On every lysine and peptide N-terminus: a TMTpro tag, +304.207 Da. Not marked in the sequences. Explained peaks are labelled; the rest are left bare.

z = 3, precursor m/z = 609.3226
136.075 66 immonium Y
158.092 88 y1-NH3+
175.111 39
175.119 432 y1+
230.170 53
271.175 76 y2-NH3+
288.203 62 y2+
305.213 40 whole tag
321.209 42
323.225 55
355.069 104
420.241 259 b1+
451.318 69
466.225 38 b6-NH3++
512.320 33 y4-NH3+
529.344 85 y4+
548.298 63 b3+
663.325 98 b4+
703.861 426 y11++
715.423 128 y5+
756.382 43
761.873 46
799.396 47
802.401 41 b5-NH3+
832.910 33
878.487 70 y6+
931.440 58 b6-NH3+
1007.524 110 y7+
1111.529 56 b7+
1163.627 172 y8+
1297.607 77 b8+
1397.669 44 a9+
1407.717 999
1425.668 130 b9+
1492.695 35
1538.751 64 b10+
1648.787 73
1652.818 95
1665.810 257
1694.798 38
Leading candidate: DAGDREYWQLLR (confidence 0.99)
PTMs: only the fixed ones
Formula: C75[13C]7H125N21[15N]2O24
Theoretical neutral mass: 1824.9443 Da
Mass error: +0.9 ppm
Matched intensity: 57%
Backbone bonds with an ion: 10 of 11
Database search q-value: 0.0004
Protein: Transcobalamin-2 (Tcn2, O88968)
Residues: 391-402
Measured neutral mass: 1824.946 Da
Order not fixed by the main ion series: A2-G3

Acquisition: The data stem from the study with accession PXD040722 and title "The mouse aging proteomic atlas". Organism of origin: Mus musculus. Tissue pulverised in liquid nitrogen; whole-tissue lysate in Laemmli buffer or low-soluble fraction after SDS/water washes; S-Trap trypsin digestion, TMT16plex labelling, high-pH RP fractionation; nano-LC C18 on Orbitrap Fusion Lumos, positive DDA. Recorded for this sample: strain: C57BL/6J; genotype: wild type; mixed in run: ages 6, 15, 24 and 30 months. Proteolytic enzyme: trypsin. Mass spectrometer: Orbitrap Fusion Lumos.